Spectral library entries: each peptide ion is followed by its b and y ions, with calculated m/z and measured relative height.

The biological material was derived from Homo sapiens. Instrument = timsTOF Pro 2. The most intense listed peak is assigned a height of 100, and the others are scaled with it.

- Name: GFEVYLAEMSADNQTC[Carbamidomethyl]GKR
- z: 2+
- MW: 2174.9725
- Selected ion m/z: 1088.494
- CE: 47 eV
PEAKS
334.140 | 55.6 = b(3)+; 433.208 | 55.6 = b(4)+;
520.266 | 37.0 = y(4)+; 596.271 | 40.7 = b(5)+;
621.314 | 64.8 = y(5)+; 749.372 | 38.9 = y(6)+;
780.393 | 94.4 = b(7)+; 863.415 | 100.0 = y(7)+;
978.442 | 83.3 = y(8)+; 1040.476 | 20.4 = b(9)+;
1127.508 | 18.5 = b(10)+; 1136.511 | 72.2 = y(10)+;
1267.552 | 75.9 = y(11)+; 1396.594 | 20.4 = y(12)+;
1467.631 | 77.8 = y(13)+

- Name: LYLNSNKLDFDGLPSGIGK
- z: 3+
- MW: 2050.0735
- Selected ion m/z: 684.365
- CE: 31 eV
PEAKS
277.155 | 24.1 = b(2)+; 279.666 | 17.3 = y(6)++;
374.240 | 51.9 = y(4)+; 461.272 | 7.5 = y(5)+;
473.771 | 21.8 = b(8)++; 495.766 | 24.8 = y(10)++;
504.282 | 43.6 = b(4)+; 531.285 | 39.1 = b(9)++;
558.325 | 51.1 = y(6)+; 591.314 | 24.1 = b(5)+;
662.333 | 62.4 = b(11)++; 671.409 | 19.5 = y(7)+;
673.869 | 10.5 = y(13)++; 690.843 | 40.6 = b(12)++;
705.357 | 50.4 = b(6)+; 728.430 | 30.1 = y(8)+;
730.891 | 66.9 = y(14)++; 774.407 | 45.9 = y(15)++;
831.428 | 81.2 = y(16)++; 833.452 | 32.3 = b(7)+;
843.457 | 8.3 = y(9)+; 887.970 | 100.0 = y(17)++;
946.536 | 37.6 = b(8)+; 969.502 | 63.1 = y(18)++;
990.525 | 27.8 = y(10)+; 1061.563 | 8.3 = b(9)+;
1105.552 | 17.3 = y(11)+; 1218.636 | 25.6 = y(12)+;
1346.731 | 30.8 = y(13)+; 1380.679 | 56.4 = b(12)+

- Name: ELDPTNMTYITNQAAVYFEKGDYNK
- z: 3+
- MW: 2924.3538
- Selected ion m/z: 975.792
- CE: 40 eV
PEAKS
243.134 | 17.0 = b(2)+; 424.219 | 30.7 = y(3)+;
539.246 | 51.1 = y(4)+; 582.272 | 25.0 = y(9)++;
1012.492 | 55.7 = y(17)++; 1063.016 | 28.4 = y(18)++;
1128.536 | 30.7 = y(19)++; 1178.540 | 45.5 = b(10)+;
1185.557 | 23.9 = y(20)++; 1251.578 | 34.1 = b(22)++;
1333.642 | 11.4 = y(11)+; 1342.121 | 100.0 = y(23)++;
1532.738 | 70.5 = y(13)+

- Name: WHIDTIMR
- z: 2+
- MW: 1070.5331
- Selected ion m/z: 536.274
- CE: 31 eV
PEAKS
324.146 | 87.9 = b(2)+; 419.243 | 26.4 = y(3)+;
437.230 | 37.9 = b(3)+; 520.291 | 100.0 = y(4)+;
552.257 | 13.2 = b(4)+; 635.318 | 93.7 = y(5)+;
748.402 | 67.8 = y(6)+; 885.461 | 6.3 = y(7)+

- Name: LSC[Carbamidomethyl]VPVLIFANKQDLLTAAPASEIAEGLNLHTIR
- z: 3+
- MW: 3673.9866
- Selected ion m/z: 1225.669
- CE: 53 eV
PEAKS
361.154 | 83.3 = b(3)+; 377.222 | 41.7 = y(6)++;
389.251 | 25.0 = y(3)+; 460.222 | 50.0 = b(4)+;
526.310 | 27.1 = y(4)+; 639.394 | 100.0 = y(5)+;
656.344 | 58.3 = b(6)+; 846.457 | 10.4 = y(16)++;
849.966 | 14.6 = b(15)++; 882.512 | 70.8 = b(8)+;
923.542 | 54.2 = y(8)+; 992.550 | 38.5 = b(18)++;
1052.585 | 10.4 = y(9)+; 1076.595 | 15.6 = b(20)++;
1123.622 | 30.2 = y(10)+; 1323.714 | 10.4 = y(25)++;
1397.248 | 28.1 = y(26)++; 1453.790 | 25.0 = y(27)++;
1523.818 | 49.0 = y(14)+; 1608.393 | 38.5 = y(30)++;
1620.870 | 10.4 = y(15)+; 1694.403 | 27.1 = b(32)++

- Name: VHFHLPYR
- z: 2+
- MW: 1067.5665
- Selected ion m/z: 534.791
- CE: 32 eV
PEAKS
237.135 | 34.3 = b(2)+; 384.203 | 100.0 = b(3)+;
435.235 | 82.2 = y(3)+; 521.262 | 13.7 = b(4)+;
548.319 | 38.4 = y(4)+; 685.378 | 98.6 = y(5)+;
832.446 | 65.8 = y(6)+

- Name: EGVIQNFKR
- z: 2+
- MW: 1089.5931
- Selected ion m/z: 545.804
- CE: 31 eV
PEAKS
564.325 | 84.4 = y(4)+; 641.325 | 37.7 = b(6)+;
692.384 | 100.0 = y(5)+; 805.468 | 13.0 = y(6)+;
904.536 | 14.3 = y(7)+

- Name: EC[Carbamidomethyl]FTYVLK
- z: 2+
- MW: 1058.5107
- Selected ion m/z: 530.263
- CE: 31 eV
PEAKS
260.197 | 21.9 = y(2)+; 290.081 | 34.2 = b(2)+;
359.265 | 52.6 = y(3)+; 437.149 | 23.7 = b(3)+;
522.329 | 36.8 = y(4)+; 623.376 | 68.4 = y(5)+;
770.445 | 100.0 = y(6)+; 930.475 | 50.0 = y(7)+